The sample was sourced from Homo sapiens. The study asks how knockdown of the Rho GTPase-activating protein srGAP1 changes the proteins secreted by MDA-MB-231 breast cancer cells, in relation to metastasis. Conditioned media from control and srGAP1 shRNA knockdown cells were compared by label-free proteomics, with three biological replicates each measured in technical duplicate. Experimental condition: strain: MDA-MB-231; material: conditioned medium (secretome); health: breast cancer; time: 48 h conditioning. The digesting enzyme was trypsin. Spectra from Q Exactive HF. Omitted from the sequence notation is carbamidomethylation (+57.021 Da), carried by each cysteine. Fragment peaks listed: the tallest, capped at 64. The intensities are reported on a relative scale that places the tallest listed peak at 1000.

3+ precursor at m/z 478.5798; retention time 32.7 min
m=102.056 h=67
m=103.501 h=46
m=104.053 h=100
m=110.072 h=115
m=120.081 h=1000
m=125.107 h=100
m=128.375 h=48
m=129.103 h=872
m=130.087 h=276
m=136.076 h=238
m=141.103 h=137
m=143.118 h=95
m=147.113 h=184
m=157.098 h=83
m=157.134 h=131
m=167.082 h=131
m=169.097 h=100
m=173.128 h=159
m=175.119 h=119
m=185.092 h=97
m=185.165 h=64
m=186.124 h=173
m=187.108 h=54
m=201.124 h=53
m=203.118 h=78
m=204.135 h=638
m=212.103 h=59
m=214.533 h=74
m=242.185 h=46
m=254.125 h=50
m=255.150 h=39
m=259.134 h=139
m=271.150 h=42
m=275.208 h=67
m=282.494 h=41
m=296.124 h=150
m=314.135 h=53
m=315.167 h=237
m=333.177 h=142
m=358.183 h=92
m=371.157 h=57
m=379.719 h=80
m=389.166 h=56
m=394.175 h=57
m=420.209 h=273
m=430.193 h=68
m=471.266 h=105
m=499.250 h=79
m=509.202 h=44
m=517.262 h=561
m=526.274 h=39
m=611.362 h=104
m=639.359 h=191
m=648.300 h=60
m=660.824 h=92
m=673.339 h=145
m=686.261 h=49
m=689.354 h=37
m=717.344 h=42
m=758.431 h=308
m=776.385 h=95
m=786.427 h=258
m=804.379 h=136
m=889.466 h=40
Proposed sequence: ISNRPAFMPSEGK - about even, 50% or LSNRPAFMPSEGK - about even, 50%
Observed mass: 1432.718 Da
Marked peaks (first sequence): 102.056 -> immonium E; 104.053 -> immonium M; 120.081 -> immonium F; 129.103 -> y1-H2O; 130.087 -> y1-NH3; 141.103 -> int PA-CO; 147.113 -> y1; 157.098 -> int PS-CO; 167.082 -> int PS-H2O; 169.097 -> int PA; 173.128 -> a2; 185.092 -> int PS; 186.124 -> y2-H2O; 187.108 -> y2-NH3; 201.124 -> b2; 204.135 -> y2; 259.134 -> y5++; 271.150 -> int NR; 296.124 -> int PSE-H2O; 314.135 -> int PSE; 315.167 -> b3; 333.177 -> y3; 358.183 -> int SNR; 371.157 -> int PSEG; 420.209 -> y4; 471.266 -> b4; 499.250 -> y5-H2O; 517.262 -> y5; 611.362 -> a6; 639.359 -> b6; 648.300 -> y6; 660.824 -> y12++; 758.431 -> a7; 786.427 -> b7